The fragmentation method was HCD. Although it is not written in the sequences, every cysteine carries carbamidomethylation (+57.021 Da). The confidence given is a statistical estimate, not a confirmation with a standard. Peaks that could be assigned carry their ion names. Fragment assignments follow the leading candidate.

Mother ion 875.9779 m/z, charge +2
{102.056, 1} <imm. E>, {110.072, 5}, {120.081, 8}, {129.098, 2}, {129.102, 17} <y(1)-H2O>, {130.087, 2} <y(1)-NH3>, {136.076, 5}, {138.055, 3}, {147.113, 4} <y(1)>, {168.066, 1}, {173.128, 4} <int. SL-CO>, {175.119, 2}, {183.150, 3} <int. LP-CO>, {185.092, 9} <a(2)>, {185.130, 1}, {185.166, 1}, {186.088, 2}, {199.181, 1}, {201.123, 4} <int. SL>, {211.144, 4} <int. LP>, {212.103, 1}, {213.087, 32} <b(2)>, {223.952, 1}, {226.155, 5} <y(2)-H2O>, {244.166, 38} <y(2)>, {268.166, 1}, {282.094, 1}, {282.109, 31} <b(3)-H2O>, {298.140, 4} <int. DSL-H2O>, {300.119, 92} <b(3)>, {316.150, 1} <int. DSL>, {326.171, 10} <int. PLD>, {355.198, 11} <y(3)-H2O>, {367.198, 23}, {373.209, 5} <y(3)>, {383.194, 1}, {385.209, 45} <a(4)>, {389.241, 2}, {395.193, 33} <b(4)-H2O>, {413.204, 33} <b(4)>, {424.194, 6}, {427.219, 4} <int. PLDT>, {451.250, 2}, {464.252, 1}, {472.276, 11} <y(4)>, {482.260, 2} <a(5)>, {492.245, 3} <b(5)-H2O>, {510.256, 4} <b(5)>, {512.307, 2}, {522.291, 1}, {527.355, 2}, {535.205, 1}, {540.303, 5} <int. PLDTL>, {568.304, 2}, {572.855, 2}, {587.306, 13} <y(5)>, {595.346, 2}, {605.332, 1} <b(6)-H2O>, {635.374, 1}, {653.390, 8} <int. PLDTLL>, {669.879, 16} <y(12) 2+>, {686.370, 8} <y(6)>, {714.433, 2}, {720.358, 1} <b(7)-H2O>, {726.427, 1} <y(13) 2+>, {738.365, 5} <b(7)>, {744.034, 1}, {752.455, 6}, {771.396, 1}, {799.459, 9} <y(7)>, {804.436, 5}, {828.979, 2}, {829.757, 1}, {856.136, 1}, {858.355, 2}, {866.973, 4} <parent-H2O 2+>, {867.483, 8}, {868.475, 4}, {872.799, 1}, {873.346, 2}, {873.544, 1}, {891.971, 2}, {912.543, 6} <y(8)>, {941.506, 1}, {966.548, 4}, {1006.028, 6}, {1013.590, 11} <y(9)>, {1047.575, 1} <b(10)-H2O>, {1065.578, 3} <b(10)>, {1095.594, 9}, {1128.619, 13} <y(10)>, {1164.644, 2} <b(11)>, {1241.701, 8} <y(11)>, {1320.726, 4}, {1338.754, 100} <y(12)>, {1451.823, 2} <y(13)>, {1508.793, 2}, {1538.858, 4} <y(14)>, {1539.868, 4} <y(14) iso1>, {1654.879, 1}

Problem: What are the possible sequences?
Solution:
* PDSLPLDTLLVDVEPK	99%

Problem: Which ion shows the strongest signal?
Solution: The ion y(12) gives the peak at m/z 1338.754; it corresponds to the last 12 residues (PLDTLLVDVEPK), charge 1+.

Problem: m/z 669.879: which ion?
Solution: Ion y(12) 2+ is the peak at m/z 669.879: the last 12 residues (PLDTLLVDVEPK), charge 2+.